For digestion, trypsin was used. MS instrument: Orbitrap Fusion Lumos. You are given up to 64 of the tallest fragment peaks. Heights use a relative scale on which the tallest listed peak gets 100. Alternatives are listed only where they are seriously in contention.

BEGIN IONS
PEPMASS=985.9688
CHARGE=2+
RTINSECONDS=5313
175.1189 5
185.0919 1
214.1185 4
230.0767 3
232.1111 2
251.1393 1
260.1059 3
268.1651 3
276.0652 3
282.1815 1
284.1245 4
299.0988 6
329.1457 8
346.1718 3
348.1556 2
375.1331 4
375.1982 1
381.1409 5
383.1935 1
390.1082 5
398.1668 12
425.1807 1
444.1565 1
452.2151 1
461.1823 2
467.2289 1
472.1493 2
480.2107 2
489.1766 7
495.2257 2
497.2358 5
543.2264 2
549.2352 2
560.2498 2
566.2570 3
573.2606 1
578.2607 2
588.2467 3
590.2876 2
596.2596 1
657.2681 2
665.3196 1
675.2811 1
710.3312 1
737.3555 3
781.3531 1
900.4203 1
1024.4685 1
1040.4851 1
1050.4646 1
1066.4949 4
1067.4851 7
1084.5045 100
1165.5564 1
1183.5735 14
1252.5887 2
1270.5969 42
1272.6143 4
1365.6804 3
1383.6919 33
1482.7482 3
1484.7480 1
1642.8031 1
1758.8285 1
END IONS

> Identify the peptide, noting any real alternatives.
VNDC(cam)VISVPSYFTNAER (confidence 99%)

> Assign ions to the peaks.
1084.5045,y9
1270.5969,y11
1383.6919,y12
1183.5735,y10
329.1457,b3
489.1766,b4
1067.4851,y9-NH3
175.1189,y1
390.1082,int(NDC(cam))
214.1185,b2
375.1331,int(DC(cam)V)
1066.4949,y9-H2O
1482.7482,y13
260.1059,int(C(cam)V)
737.3555,y6
276.0652,int(DC(cam))
1365.6804,y12-H2O
588.2467,b5
230.0767,int(ND)
1252.5887,y11-H2O
232.1111,int(C(cam)V-CO)
461.1823,a4
348.1556,int(PSY)
590.2876,y5
472.1493,b4-NH3
560.2498,a5
495.2257,int(PSYF)
900.4203,y7
1165.5564,y10-H2O
375.1982,y3
185.0919,int(PS)
1642.8031,y14
573.2606,y5-NH3

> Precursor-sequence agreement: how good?
The error is +1.4 ppm, given a calculated m/z of 985.9675.

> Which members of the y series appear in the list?
y1, y3, y5, y6, y7, y9, y10, y11, y12, y13 and y14.

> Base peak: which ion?
At m/z 1084.5045: y9, corresponding to the last 9 residues (PSYFTNAER), charge 1+.

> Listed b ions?
b2, b3, b4 and b5.